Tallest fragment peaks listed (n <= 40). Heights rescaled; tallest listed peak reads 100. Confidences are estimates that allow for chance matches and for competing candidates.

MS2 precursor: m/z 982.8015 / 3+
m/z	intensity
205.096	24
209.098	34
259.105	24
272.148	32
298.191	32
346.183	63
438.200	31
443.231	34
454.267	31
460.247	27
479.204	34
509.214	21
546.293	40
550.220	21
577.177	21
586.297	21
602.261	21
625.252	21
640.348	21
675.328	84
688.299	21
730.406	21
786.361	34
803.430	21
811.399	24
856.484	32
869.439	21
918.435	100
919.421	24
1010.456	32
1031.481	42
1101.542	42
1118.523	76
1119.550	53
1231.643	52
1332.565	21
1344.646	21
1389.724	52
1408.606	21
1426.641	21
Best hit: GFGYAEFEDLDSLLSALSLNEESLGNR (90%)
Calculated mass: 2945.3931 Da
Bond coverage: 8 of 26
Source protein: Eukaryotic translation initiation factor 4B (EIF4B, P23588)
Measured neutral mass: 2945.383 Da
Ions assigned: 346.183 y3 | 546.293 y5 | 918.435 y8 | 1118.523 y10 | 1231.643 y11 | 1389.724 y13 | 205.096 b2 | 625.252 b6 | 786.361 y7-H2O | 1426.641 b13-H2O

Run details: The analysed material came from Homo sapiens. enzyme=trypsin. These spectra were measured on TripleTOF 5600.